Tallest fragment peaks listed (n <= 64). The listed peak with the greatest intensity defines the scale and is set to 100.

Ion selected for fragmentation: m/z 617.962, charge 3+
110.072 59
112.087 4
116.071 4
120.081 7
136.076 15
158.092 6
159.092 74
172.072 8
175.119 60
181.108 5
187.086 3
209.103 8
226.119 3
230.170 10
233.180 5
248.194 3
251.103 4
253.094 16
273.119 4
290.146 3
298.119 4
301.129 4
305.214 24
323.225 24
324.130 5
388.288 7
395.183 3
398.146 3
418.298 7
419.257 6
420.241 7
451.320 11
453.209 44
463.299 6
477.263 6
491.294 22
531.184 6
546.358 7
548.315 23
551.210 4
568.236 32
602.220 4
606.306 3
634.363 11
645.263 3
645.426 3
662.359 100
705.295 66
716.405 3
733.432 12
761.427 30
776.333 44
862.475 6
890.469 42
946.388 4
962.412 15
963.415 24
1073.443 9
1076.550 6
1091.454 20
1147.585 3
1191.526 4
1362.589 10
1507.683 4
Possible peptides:
1. [+304.2071]-WGNVEWAHDYDR: near certain
Mods: a TMTpro tag on the N-terminus
Molecular formula: C78[13C]7H115N21[15N]2O24
Monoisotopic mass: 1850.8661 Da
Cleavages seen: 11 of 11
From protein: ATP synthase mitochondrial F1 complex assembly factor 2 (ATPAF2, A0A9F2N7H9)
Residues: 216-227
Ion assignments: immonium H = 110.072, immonium R-NH3 = 112.087, immonium Y = 136.076, y1-NH3+ = 158.092, immonium W = 159.092, int GN = 172.072, y1+ = 175.119, int AH-CO = 181.108, int AH = 209.103, int HD = 253.094, y2-NH3+ = 273.119, y2+ = 290.146, intact tag = 305.214, int AHD = 324.130, int WAH = 395.183, y3+ = 453.209, a1+ = 463.299, b1+ = 491.294, int HDYD = 531.184, b2+ = 548.315, y4-NH3+ = 551.210, y4+ = 568.236, a3+ = 634.363, b3+ = 662.359, y5+ = 705.295, a4+ = 733.432, b4+ = 761.427, y6+ = 776.333, a5+ = 862.475, b5+ = 890.469, y7+ = 962.412, y8-H2O+ = 1073.443, b6+ = 1076.550, y8+ = 1091.454, b7+ = 1147.585

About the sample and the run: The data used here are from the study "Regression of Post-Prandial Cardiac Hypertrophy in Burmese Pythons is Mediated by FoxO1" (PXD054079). Sample: Python bivittatus. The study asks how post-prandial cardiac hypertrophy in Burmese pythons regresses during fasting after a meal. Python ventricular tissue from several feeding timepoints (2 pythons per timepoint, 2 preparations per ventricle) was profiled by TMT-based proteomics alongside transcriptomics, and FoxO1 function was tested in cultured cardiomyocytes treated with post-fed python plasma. Sample conditions: material: heart ventricle tissue; mixed: pooled feeding timepoints (TMT multiplex). Enzymatic digestion was performed using trypsin. MS used: Q Exactive HF-X. Fragments with a clear isotope pattern were recalculated as singly charged ions.